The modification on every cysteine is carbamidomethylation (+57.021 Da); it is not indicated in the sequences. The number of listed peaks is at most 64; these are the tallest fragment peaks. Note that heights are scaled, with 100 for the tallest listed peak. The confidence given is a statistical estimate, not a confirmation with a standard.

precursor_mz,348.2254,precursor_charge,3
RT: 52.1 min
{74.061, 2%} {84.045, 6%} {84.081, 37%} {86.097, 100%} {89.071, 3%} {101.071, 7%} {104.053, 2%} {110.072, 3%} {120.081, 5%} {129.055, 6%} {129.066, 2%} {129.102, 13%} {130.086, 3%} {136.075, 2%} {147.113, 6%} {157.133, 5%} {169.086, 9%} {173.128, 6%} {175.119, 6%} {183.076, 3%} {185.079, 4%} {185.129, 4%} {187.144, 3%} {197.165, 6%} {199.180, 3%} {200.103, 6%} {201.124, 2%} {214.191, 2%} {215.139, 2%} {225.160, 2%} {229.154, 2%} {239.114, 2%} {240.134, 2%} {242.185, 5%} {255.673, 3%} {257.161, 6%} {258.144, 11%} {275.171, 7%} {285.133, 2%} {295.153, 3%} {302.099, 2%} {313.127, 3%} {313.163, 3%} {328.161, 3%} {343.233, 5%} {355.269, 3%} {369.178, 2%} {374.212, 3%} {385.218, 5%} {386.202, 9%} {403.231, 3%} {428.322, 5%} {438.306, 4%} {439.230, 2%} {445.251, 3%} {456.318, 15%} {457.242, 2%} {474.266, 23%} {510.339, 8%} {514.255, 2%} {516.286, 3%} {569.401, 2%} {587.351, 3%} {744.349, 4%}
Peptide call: KLTLLAQQK
Certainty: firm, 99%
Other possibilities: nothing close
Elemental formula: C47H87N13O13
Theoretical neutral mass: 1041.6546 Da
Intensity explained: 73%
Taxon: Mus musculus
Precursor neutral mass: 1041.654 Da
Annotation: imm(L/I) at 86.097, imm(K-17) at 84.081, y4 at 474.266, b4 at 456.318, y1-18 at 129.102, y2-17 at 258.144, y3-17 at 386.202, y2 at 275.171, imm(Q) at 101.071, int. AQ at 200.103, y2-18 at 257.161, y1 at 147.113, imm(Q-17) at 84.045, y3-18 at 385.218, b2 at 242.185, b3 at 343.233, a4 at 428.322, int. LA-28 at 157.133, int. LA at 185.129, b4-18 at 438.306, y1-17 at 130.086, y3 at 403.231, int. AQQ at 328.161, int. LT-28 at 187.144, y5 at 587.351, int. LT at 215.139, y1^2 at 74.061, a2 at 214.191, y4-17 at 457.242, b5 at 569.401, b2-17 at 225.160
Another precursor seems to contribute: EGDLLAAQAR, 3+, precursor 348.52. Ions: y1 at 175.119, b3 at 302.099, y3 at 374.212, y4 at 445.251, y5 at 516.286

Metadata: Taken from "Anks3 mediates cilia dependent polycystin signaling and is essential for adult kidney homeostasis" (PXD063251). Biological source: Mus musculus. Experimental condition: strain: Pkd1 flox/flox; Pax8rtTA; TetOCre; material: primary kidney cell culture; extract: anti-Anks3 immunoprecipitate, 75 kDa gel band. Proteolysis was carried out with trypsin. Acquired on Q Exactive Plus.